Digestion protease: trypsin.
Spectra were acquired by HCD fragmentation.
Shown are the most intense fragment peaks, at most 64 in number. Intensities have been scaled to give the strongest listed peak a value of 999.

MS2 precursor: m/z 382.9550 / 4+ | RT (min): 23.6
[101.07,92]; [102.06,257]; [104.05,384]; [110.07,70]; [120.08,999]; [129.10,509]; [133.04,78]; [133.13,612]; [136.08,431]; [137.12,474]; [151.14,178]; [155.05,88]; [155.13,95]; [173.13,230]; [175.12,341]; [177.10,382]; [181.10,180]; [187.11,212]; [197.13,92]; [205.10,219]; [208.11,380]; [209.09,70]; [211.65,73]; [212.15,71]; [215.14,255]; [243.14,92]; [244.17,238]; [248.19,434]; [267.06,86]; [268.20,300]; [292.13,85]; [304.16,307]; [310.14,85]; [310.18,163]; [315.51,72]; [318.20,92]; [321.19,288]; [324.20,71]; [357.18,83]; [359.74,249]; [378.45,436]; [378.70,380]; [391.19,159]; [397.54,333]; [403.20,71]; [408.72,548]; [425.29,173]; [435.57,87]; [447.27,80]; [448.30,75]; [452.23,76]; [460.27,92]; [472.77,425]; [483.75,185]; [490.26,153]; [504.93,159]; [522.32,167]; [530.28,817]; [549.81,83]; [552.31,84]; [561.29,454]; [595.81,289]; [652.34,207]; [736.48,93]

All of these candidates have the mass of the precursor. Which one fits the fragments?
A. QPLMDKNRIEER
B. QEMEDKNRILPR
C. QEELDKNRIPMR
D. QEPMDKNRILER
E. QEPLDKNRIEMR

QPLMDKNRIEER, listed as A. Count the b and y ions that match: 10 for A, 2 for B, 2 for C, 3 for D and 2 for E.

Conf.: almost certain, 99%
Explained peaks:
  101.07 a1
  102.06 imm E
  104.05 imm M
  175.12 y1
  208.11 b2-H2O
  209.09 b2-NH3
  304.16 y2
  315.51 y7^3
  321.19 b3-H2O
  378.45 p-H2O^4
  378.70 p-NH3^4
  397.54 y9^3
  408.72 y6^2
  452.23 b11^3
  472.77 y7^2
  483.75 b8-NH3^2
  530.28 y8^2
  595.81 y9^2
  652.34 y10^2